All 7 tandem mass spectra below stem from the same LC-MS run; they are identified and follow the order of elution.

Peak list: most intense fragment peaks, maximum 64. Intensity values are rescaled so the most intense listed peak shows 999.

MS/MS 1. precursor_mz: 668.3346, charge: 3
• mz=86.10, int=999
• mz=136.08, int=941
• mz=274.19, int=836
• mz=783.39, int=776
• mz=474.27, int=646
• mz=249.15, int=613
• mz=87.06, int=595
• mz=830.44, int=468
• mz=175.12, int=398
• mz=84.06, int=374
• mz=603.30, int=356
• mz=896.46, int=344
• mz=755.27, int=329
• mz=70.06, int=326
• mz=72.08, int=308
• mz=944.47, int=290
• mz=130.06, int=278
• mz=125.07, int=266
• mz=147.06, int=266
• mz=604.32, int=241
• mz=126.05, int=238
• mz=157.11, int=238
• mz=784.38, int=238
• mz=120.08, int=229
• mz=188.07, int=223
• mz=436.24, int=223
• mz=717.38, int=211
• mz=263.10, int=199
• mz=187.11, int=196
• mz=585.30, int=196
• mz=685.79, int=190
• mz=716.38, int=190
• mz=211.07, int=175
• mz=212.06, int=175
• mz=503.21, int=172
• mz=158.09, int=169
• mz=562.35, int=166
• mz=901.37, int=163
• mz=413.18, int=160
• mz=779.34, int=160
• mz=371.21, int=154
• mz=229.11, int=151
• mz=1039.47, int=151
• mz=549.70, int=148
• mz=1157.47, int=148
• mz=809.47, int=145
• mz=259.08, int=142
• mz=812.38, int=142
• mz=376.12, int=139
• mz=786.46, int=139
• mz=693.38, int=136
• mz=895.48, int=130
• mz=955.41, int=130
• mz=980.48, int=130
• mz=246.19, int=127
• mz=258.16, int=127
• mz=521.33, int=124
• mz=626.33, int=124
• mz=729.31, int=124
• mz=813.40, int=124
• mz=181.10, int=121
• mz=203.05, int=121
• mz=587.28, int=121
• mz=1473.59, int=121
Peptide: DVRPWELYNNIEAEVR, probability 99%
Neutral mass: 2001.982 Da
Peak identities:
m/z 175.12: y1 +R
m/z 274.19: y2 +V
m/z 474.27: y4 +AE
m/z 603.30: y5 +E
m/z 716.38: y6 +I
m/z 830.44: y7 +N
m/z 944.47: y8 +N
m/z 371.21: b3 +DVR
m/z 783.39: b6 +PWE
m/z 896.46: b7 +L
m/z 587.28: b9(2+) +YN
m/z 157.11: y1-18
m/z 158.09: y1-17
m/z 585.30: y5-18
m/z 813.40: y7-17
m/z 187.11: a2
m/z 229.11: internal EV
m/z 413.18: internal PWE
m/z 70.06: P immonium
m/z 72.08: V immonium
m/z 86.10: L/I immonium
m/z 136.08: Y immonium
m/z 604.32: y5 M+1

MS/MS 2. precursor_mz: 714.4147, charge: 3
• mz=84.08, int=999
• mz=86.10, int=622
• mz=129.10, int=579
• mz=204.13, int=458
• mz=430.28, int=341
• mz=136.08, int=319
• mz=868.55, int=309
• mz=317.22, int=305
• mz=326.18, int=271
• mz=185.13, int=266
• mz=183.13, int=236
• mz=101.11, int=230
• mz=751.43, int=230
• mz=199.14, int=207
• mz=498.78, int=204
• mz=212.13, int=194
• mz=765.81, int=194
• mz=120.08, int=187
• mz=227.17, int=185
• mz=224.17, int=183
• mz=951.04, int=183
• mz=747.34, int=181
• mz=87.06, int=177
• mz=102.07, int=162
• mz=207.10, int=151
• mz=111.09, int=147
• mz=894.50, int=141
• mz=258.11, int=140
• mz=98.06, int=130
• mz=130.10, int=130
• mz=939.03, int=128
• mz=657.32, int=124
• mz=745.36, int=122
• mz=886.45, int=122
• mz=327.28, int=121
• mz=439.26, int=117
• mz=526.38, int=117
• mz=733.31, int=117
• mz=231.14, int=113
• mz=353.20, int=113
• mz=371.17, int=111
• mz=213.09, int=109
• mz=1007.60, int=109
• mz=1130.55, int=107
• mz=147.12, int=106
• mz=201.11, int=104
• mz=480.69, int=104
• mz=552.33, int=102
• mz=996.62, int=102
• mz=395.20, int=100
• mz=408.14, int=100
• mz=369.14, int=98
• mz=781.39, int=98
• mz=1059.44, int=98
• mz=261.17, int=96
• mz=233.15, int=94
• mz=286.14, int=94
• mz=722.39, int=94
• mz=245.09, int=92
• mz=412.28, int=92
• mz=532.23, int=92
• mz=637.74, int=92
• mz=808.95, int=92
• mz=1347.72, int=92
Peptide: KLLAVDYENVKPDILLLGK, probability 85%
Neutral mass: 2140.222 Da
Peptide ends: one end was not made by the enzyme
Peak identities:
m/z 147.12: y1 +K
m/z 204.13: y2 +G
m/z 317.22: y3 +L
m/z 868.55: y8
m/z 996.62: y9 +K
m/z 751.43: y13(2+)
m/z 808.95: y14(2+) +D
m/z 129.10: y1-18
m/z 526.38: y5-17
m/z 224.17: b2-18
m/z 101.11: a1
m/z 327.28: a3
m/z 286.14: internal AVD
m/z 326.18: internal PDI
m/z 408.14: internal DYE
m/z 439.26: internal PDIL
m/z 552.33: internal PDILL
m/z 84.08: K-17 immonium
m/z 86.10: L/I immonium
m/z 87.06: N immonium
m/z 136.08: Y immonium

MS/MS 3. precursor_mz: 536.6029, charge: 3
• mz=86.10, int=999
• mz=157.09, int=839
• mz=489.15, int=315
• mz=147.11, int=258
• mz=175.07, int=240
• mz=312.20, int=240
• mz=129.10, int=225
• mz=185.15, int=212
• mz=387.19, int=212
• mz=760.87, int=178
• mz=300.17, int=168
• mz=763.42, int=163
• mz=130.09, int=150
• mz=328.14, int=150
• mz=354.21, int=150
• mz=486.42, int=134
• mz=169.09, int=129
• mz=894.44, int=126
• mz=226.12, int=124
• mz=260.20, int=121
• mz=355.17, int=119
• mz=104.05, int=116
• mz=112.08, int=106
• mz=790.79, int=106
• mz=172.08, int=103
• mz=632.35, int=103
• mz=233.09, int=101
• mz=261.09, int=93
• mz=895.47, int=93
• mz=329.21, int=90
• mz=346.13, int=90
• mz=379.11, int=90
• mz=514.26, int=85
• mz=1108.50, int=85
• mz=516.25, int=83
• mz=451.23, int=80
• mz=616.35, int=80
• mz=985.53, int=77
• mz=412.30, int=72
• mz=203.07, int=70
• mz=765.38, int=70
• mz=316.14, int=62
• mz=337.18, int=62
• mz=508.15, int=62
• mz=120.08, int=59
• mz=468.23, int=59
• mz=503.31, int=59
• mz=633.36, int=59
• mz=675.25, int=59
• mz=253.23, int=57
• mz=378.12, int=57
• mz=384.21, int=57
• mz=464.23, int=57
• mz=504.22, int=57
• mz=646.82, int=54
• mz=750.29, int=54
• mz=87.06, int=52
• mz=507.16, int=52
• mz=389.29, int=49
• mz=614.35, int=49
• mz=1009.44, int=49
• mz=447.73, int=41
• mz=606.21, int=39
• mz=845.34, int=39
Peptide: SDLALVDMMEDKLK, probability 99%
Neutral mass: 1606.787 Da
Peptide ends: one end was not made by the enzyme
Peak identities:
m/z 147.11: y1 +K
m/z 260.20: y2 +L
m/z 503.31: y4 +DK
m/z 632.35: y5 +E
m/z 763.42: y6 +M
m/z 894.44: y7 +M
m/z 447.73: y7(2+)
m/z 1009.44: y8 +D
m/z 1108.50: y9 +V
m/z 646.82: y11(2+) +AL
m/z 760.87: y13(2+) +DL
m/z 203.07: b2 +SD
m/z 316.14: b3 +L
m/z 387.19: b4 +A
m/z 129.10: y1-18
m/z 130.09: y1-17
m/z 614.35: y5-18
m/z 175.07: a2
m/z 378.12: internal DMM
m/z 507.16: internal DMME
m/z 86.10: L/I immonium
m/z 104.05: M immonium
m/z 633.36: y5 M+1

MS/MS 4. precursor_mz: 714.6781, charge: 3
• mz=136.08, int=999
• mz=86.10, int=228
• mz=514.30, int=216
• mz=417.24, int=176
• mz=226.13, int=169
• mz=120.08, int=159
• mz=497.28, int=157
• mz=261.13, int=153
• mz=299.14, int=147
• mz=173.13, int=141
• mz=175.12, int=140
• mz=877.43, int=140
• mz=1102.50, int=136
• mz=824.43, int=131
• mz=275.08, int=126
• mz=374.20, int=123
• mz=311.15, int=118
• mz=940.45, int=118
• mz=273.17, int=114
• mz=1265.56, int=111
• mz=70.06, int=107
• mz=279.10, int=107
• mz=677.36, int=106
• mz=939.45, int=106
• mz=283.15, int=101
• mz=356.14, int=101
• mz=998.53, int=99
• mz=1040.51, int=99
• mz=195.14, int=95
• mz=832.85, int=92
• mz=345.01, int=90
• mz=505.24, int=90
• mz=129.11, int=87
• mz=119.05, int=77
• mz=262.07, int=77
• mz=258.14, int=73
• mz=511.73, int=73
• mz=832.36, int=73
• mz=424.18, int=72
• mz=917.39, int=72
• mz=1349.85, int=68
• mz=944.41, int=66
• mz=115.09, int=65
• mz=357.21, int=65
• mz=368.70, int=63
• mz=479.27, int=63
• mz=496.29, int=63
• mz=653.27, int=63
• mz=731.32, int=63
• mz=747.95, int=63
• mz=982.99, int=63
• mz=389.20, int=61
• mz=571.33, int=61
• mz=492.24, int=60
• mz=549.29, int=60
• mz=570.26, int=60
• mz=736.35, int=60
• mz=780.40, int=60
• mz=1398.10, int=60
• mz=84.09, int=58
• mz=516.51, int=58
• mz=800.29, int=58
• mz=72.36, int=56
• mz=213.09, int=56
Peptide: YPKDPYLYYDFYPLER, probability 99%
Neutral mass: 2141.012 Da
Peptide ends: one end was not made by the enzyme
Peak identities:
m/z 175.12: y1 +R
m/z 417.24: y3 +LE
m/z 514.30: y4 +P
m/z 677.36: y5 +Y
m/z 824.43: y6 +F
m/z 939.45: y7 +D
m/z 1102.50: y8 +Y
m/z 1265.56: y9 +Y
m/z 261.13: b2 +YP
m/z 389.20: b3 +K
m/z 877.43: b7
m/z 1040.51: b8 +Y
m/z 496.29: y4-18
m/z 497.28: y4-17
m/z 511.73: b8-18(2+)
m/z 279.10: internal YD
m/z 70.06: P immonium
m/z 86.10: L/I immonium
m/z 129.11: R immonium
m/z 136.08: Y immonium
m/z 940.45: y7 M+1

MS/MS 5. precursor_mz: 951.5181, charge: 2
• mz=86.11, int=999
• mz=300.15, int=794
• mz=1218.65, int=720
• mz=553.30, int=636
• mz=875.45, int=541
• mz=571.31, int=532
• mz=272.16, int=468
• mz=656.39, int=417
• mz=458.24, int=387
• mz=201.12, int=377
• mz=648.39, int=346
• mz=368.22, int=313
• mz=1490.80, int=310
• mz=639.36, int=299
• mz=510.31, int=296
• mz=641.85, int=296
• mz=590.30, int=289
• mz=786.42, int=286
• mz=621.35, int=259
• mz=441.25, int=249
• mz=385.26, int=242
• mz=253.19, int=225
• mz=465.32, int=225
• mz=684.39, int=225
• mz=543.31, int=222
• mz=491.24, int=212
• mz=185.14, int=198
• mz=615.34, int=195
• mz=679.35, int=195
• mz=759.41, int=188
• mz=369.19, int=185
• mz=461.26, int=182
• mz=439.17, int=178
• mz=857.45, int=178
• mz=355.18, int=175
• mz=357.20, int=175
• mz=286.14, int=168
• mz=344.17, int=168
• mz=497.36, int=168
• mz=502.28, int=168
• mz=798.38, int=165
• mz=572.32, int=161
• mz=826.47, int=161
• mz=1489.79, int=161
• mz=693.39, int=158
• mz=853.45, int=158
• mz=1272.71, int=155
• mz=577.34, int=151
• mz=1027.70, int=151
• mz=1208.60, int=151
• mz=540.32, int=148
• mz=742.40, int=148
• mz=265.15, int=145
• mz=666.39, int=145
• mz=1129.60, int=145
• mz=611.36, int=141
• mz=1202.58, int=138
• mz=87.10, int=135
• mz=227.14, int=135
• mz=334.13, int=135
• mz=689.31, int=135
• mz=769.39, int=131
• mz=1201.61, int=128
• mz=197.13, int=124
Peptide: IADITGLPFVPVANKFEA, probability 90%
Neutral mass: 1901.022 Da
Peptide ends: one end was not made by the enzyme
Peak identities:
m/z 679.35: y6
m/z 875.45: y8 +PV
m/z 1218.65: y11 +PFV
m/z 666.39: y12(2+) +L
m/z 1489.79: y14 +TG
m/z 300.15: b3 +IAD
m/z 571.31: b6 +ITG
m/z 684.39: b7 +L
m/z 590.30: y5-18
m/z 857.45: y8-18
m/z 1201.61: y11-17
m/z 553.30: b6-18
m/z 272.16: a3
m/z 543.31: a6
m/z 656.39: a7
m/z 441.25: internal PFVP
m/z 510.31: internal PVANK
m/z 540.32: internal PFVPV
m/z 572.32: b6 M+1

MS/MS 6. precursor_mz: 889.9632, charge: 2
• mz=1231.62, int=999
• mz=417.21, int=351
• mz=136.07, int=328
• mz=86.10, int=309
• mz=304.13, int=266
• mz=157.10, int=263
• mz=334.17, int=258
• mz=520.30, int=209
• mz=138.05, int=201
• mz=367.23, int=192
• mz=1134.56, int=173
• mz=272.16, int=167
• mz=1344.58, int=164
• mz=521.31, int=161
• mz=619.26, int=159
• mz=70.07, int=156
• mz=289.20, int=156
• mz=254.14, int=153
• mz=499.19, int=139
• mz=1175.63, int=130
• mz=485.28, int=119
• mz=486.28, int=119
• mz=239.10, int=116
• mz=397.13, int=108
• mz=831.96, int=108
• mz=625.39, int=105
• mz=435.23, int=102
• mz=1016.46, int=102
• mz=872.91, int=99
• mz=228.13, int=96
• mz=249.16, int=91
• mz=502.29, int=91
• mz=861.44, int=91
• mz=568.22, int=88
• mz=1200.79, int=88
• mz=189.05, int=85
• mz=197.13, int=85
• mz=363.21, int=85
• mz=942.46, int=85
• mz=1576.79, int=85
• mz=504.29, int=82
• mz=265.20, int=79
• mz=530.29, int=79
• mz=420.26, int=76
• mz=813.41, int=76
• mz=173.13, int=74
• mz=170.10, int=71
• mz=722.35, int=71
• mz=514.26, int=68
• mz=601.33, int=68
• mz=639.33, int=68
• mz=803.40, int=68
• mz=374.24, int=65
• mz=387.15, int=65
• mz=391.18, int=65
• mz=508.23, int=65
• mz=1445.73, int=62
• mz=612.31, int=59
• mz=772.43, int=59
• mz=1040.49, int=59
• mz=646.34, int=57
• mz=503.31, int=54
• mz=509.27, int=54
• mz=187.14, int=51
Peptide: YGLTLPSWTNNIFPR, probability 90%
Neutral mass: 1777.912 Da
Peptide ends: one end was not made by the enzyme
Peak identities:
m/z 272.16: y2 +PR
m/z 646.34: y5 +NIF
m/z 861.44: y7 +TN
m/z 1134.56: y9 +SW
m/z 1231.62: y10 +P
m/z 1445.73: y12 +TL
m/z 334.17: b3 +YGL
m/z 435.23: b4 +T
m/z 417.21: b4-18
m/z 530.29: b5-18
m/z 70.07: P immonium
m/z 86.10: L/I immonium
m/z 136.07: Y immonium

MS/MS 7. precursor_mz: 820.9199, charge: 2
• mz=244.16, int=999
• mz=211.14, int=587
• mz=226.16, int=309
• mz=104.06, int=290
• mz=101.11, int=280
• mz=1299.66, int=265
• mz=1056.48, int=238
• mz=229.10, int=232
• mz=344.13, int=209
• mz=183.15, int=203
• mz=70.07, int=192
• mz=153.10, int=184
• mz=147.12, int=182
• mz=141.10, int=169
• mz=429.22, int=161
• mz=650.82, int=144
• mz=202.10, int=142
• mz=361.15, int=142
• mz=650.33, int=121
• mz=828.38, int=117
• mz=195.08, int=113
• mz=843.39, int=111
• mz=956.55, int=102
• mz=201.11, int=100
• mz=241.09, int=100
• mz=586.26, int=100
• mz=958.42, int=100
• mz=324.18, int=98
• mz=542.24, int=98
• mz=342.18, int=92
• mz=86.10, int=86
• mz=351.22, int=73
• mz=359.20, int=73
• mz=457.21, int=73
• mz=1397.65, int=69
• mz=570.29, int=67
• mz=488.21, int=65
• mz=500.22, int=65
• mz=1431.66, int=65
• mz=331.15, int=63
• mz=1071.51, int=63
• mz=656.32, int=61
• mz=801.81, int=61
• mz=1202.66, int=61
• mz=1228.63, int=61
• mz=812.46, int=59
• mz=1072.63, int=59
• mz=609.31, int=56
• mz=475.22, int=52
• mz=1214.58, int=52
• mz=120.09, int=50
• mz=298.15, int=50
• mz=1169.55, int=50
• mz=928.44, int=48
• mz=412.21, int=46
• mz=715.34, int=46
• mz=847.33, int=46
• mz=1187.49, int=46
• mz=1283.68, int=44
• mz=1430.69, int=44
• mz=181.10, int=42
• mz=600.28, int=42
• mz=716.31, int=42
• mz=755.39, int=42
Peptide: LPMPMDIEEILDPK, probability 99%
Neutral mass: 1639.825 Da
Peptide ends: one end was not made by the enzyme
Peak identities:
m/z 147.12: y1 +K
m/z 244.16: y2 +P
m/z 359.20: y3 +D
m/z 956.55: y8
m/z 1299.66: y11 +PMD
m/z 650.33: y11(2+)
m/z 1430.69: y12 +M
m/z 211.14: b2 +LP
m/z 342.18: b3 +M
m/z 570.29: b5 +PM
m/z 1056.48: b9
m/z 1169.55: b10 +I
m/z 1397.65: b12 +LD
m/z 226.16: y2-18
m/z 755.39: y13-18(2+)
m/z 324.18: b3-18
m/z 183.15: a2
m/z 229.10: internal PM
m/z 344.13: internal PMD
m/z 457.21: internal PMDI
m/z 586.26: internal PMDIE
m/z 70.07: P immonium
m/z 86.10: L/I immonium
m/z 101.11: K immonium
m/z 104.06: M immonium
m/z 650.82: y11(2+) M+1

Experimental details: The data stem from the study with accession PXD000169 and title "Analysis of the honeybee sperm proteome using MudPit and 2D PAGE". The sample was taken from Apis mellifera. Protease: trypsin.